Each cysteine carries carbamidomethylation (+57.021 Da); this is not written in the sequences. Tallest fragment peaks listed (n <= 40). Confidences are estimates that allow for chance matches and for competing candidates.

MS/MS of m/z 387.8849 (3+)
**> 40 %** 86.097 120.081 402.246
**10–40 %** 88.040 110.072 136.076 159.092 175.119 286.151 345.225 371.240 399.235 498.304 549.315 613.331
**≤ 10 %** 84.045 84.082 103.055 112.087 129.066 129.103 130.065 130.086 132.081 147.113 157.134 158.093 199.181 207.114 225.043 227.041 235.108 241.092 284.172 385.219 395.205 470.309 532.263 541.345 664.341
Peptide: REIVDFGGLR
Probability correct: 99%
PTMs: none
Elemental formula: C51H84N16O15
Mass error: +2.3 ppm
Fragment assignments: 84.045 [imm(E-H2O)]; 86.097 [imm(L/I)]; 88.040 [imm(D)]; 112.087 [imm(R-NH3)]; 120.081 [imm(F)]; 158.093 [y1-NH3]; 175.119 [y1]; 286.151 [b2]; 345.225 [y3]; 371.240 [a3]; 385.219 [y4-NH3]; 399.235 [b3]; 402.246 [y4]; 470.309 [a4]; 498.304 [b4]; 549.315 [y5]; 613.331 [b5]; 664.341 [y6]

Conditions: The peptides come from proteins digested with trypsin. Method used for fragmentation: HCD.